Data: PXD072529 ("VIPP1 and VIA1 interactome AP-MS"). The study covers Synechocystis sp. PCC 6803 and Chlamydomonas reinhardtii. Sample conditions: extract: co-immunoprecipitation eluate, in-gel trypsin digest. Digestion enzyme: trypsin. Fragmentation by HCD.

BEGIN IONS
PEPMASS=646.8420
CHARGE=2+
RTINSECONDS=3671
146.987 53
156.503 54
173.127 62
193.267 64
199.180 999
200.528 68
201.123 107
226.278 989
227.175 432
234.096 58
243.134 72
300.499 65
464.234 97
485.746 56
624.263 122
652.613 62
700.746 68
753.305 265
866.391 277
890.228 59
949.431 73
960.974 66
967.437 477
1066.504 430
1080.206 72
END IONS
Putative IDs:
* LIVTIEC[Carbamidomethyl]TESK 0.99
Molecular formula: C55H97N13O20S
Share of listed intensity explained: 66%
Backbone bonds with an ion: 6 of 10
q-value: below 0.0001
Protein: Uncharacterized protein (CHLRE_10g462950v5, A8I1D3)
Protein positions: 50-60
Species: Chlamydomonas reinhardtii
Order not fixed by the main ion series: T8-K11
Assigned peaks: 199.18 [a2]; 967.44 [y8]; 227.18 [b2]; 1066.50 [y9]; 866.39 [y7]; 753.31 [y6]; 624.26 [y5]; 201.12 [internal VT]; 464.23 [y4]; 949.43 [y8-H2O]; 243.13 [internal IE]; 173.13 [internal VT-CO]